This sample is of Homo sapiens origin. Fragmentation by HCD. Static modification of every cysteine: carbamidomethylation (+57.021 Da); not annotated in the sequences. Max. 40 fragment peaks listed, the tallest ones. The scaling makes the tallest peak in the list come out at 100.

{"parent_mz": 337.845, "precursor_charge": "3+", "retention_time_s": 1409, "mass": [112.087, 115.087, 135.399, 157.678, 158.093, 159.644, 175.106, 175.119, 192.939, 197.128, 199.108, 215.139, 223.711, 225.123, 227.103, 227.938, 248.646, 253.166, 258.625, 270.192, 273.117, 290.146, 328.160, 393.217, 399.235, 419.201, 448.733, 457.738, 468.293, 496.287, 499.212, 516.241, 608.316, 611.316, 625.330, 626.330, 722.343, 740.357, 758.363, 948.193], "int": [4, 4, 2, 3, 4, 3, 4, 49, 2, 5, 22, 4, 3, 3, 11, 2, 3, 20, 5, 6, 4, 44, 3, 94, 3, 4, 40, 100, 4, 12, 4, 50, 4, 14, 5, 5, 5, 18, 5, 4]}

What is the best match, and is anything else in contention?
1) PELRPEDR [0.99]

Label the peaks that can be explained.
ion	m/z
y1	175.119
y2	290.146
y4	516.241
y4^2+	258.625
y6^2+	393.217
y7^2+	457.738
b2	227.103
b4	496.287
b4^2+	248.646
y1-17	158.093
y2-17	273.117
y4-17	499.212
y5-17^2+	328.160
y7-18^2+	448.733
a2	199.108
a4	468.293
LR internal	270.192
ELR internal	399.235
imm R-17	112.087

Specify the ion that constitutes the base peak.
The ion y7^2+ accounts for m/z 457.738: the last 7 residues (ELRPEDR), charge 2+.

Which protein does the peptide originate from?
EEF1A lysine methyltransferase 4 (EEF1AKMT4, P0DPD7), residues 54 to 61 (not unique: other genes encoding it, 1).

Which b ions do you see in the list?
b2 and b4.